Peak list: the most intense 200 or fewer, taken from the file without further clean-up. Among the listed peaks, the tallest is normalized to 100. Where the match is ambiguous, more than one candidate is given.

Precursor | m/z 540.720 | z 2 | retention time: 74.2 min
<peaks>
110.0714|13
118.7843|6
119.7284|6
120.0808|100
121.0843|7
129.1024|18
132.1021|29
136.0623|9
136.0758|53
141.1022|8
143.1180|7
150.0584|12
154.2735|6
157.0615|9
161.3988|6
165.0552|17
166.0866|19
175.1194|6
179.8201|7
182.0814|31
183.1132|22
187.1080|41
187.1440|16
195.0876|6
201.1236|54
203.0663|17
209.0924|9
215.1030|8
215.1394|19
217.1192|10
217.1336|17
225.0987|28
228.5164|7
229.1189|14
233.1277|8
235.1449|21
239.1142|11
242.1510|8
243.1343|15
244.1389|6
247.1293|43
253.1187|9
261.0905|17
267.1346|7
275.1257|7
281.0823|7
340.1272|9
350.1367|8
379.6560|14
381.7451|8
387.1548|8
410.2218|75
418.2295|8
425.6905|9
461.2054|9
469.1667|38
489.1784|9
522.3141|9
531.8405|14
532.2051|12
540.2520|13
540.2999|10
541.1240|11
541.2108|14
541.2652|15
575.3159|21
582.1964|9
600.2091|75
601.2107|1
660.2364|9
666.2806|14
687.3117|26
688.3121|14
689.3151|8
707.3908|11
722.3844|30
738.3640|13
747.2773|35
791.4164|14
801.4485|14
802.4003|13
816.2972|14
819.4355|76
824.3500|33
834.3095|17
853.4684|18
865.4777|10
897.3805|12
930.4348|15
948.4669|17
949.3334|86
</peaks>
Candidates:
1) SHDEMFSDI 99%
Modifications: none
Elemental formula: C45H65N11O18S
Explained intensity: 32%
Backbone bonds with an ion: 7 of 8
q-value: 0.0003
Taxon: Homo sapiens
Stretches of unproven order: S1-H2
Marked peaks: imm H 110.0714, imm F 120.0808, imm F 13C 121.0843, y1 132.1021, b2 225.0987, y2-18 229.1189, y2 247.1293, b3 340.1272, int(FSD) 350.1367, b4 469.1667, parent-17^2 532.2051, b5-18 582.1964, b5 600.2091, b5 13C 601.2107, b6 747.2773, b7-18 816.2972, b7 834.3095, b8 949.3334

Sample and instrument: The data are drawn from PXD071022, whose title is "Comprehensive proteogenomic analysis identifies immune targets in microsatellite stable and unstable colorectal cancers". Species: Homo sapiens. Recorded for this sample: material: primary tumor tissue (colon); clinical group: colorectal adenocarcinoma; extract: HLA class I peptides (W6/32 immunoprecipitation). No enzymatic digestion preceded the measurement of these peptides. Spectrometer: Orbitrap Ascend.